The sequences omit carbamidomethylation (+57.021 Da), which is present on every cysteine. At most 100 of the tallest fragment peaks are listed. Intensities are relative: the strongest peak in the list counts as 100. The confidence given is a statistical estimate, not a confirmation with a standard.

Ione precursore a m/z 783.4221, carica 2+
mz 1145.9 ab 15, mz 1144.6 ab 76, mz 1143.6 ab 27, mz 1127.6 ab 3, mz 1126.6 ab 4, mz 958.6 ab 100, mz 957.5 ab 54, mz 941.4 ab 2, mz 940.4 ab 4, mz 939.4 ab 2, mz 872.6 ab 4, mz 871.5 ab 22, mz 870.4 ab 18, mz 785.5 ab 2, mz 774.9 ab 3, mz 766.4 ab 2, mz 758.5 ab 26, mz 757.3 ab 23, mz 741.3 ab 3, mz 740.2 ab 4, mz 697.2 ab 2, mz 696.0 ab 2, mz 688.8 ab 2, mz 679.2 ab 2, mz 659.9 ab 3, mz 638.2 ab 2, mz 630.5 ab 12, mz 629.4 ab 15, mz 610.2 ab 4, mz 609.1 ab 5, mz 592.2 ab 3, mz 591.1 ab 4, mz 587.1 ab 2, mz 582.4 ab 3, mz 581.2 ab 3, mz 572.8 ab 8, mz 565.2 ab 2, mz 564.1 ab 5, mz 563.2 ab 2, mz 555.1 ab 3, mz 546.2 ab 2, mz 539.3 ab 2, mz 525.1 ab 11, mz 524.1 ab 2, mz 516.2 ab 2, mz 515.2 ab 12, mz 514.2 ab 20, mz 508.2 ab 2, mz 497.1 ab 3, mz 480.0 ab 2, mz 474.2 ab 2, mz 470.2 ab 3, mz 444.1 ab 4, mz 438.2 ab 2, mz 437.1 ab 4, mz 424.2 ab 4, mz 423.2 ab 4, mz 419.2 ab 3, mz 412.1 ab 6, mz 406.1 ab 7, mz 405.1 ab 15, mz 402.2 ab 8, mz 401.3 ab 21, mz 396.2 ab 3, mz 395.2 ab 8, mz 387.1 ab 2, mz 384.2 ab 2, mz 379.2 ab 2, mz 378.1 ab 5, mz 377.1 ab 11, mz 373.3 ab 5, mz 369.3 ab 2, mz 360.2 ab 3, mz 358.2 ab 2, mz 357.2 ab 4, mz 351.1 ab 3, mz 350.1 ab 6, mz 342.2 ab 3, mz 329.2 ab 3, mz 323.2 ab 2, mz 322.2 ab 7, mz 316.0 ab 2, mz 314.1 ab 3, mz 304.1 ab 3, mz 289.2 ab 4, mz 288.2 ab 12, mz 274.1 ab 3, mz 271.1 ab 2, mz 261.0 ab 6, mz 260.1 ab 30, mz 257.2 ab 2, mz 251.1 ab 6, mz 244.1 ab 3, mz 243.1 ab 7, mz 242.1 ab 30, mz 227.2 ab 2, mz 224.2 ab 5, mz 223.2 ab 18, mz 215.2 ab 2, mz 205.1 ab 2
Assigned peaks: 957.5 is y8 | 242.1 is b3-18 | 260.1 is b3 | 1143.6 is y9 | 757.3 is y6 | 401.3 is y3 | 514.2 is y4 | 870.4 is y7 | 629.4 is y5 | 405.1 is b4-18 | 288.2 is y2 | 402.2 is y3+i | 609.1 is b5 | 423.2 is b4 | 591.1 is b5-18 | 940.4 is y8-17 | 1126.6 is y9-17 | 581.2 is a5 | 1127.6 is y9-17+i | 271.1 is y2-17 | 384.2 is y3-17 | 941.4 is y8-17+i
Rank 1: TASYWSLQDILLR
ID confidence: high, 99%
Bonds covered: 9 of 12
Source protein: Asparagine synthetase [glutamine-hydrolyzing] 2 (asnH, P42113)
Location: 224-236
Species: Bacillus subtilis
Observed mass: 1564.830 Da
Order taken from the database: T1-S3, L12-R13

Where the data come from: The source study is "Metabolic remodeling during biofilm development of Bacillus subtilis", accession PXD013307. The sample comes from Bacillus subtilis subsp. subtilis NCIB 3610 = ATCC 6051 = DSM 10. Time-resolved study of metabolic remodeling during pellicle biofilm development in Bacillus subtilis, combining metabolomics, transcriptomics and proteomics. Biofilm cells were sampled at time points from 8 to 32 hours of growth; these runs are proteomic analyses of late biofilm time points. Protease used: trypsin. The technique used to fragment the peptides was HCD. The fragment scans are low resolution (about ±0.5 m/z).